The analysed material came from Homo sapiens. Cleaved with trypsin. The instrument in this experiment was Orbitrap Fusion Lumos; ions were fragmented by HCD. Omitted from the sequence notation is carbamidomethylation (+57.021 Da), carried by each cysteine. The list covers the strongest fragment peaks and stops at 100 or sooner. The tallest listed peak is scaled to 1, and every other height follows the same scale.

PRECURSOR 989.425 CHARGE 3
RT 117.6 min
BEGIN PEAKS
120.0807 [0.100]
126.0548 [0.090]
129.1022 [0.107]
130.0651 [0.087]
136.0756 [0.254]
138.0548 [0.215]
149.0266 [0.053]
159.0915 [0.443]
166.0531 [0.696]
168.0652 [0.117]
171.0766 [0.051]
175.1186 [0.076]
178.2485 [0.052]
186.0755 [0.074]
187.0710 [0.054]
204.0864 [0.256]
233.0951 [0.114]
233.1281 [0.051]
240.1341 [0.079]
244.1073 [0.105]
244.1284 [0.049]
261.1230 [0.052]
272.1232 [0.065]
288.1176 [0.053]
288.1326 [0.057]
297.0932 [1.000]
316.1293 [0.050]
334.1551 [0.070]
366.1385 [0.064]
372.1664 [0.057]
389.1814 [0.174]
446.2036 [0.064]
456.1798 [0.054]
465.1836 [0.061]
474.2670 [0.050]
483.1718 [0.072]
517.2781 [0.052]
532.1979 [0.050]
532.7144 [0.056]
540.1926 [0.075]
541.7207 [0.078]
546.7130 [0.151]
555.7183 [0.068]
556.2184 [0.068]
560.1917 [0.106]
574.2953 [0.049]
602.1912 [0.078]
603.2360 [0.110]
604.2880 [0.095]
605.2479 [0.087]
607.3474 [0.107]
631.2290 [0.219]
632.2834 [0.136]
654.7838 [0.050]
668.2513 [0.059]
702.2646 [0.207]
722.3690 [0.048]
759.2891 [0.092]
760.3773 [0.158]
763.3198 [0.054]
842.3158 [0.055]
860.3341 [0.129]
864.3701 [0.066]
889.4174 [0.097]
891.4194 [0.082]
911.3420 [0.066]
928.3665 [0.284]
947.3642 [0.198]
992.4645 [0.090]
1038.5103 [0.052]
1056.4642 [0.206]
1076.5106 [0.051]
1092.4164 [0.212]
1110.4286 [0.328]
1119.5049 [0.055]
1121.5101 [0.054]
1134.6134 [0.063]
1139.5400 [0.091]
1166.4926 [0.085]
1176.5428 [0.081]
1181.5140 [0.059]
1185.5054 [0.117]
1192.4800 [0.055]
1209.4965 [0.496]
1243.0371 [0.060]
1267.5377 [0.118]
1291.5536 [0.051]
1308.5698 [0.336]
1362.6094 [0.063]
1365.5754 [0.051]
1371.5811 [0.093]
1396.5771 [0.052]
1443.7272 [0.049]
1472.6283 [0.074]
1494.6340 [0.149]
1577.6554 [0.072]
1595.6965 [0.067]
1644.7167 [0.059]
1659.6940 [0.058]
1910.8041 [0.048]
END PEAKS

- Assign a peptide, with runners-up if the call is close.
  {"CFDHAAGTSYVVGETWEKPYQGWMM[+15.9949]": "high, 98%"}

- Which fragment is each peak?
  120.0807 → imm(F)
136.0756 → imm(Y)
159.0915 → imm(W)
166.0531 → y1
187.0710 → int(GE)
233.0951 → y2-CH4SO
233.1281 → int(PY-CO)
244.1073 → int(GW)
261.1230 → int(PY)
288.1176 → int(GET)
288.1326 → int(TW)
297.0932 → y2
316.1293 → int(WE)
372.1664 → int(QGW)
389.1814 → int(PYQ)
446.2036 → int(PYQG)
465.1836 → b9-H2O++
483.1718 → y3
517.2781 → int(KPYQ)
532.1979 → a4
540.1926 → y4
546.7130 → b10-H2O++
555.7183 → b10++
556.2184 → b10++ 13C
560.1917 → b4
603.2360 → a5
605.2479 → b11++
631.2290 → b5
632.2834 → int(PYQGW)
654.7838 → b12++
668.2513 → y5
702.2646 → b6
759.2891 → b7
763.3198 → int(PYQGWM)
842.3158 → b8-H2O
860.3341 → b8
864.3701 → y7-CH4SO
911.3420 → y7-NH3
928.3665 → y7
947.3642 → b9
992.4645 → y8-CH4SO
1056.4642 → y8
1092.4164 → b10-H2O
1110.4286 → b10
1121.5101 → y9-CH4SO
1185.5054 → y9
1209.4965 → b11
1308.5698 → b12
1365.5754 → b13
1371.5811 → y10
1472.6283 → y11
1494.6340 → b14
1577.6554 → b15-H2O
1910.8041 → b17

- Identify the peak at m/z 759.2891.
  m/z 759.2891 is labelled b7, which refers to the first 7 residues (CFDHAAG), charge 1+.

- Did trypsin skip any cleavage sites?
  It has none.

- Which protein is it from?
  Fibronectin (FN1, P02751), residues 186 to 210.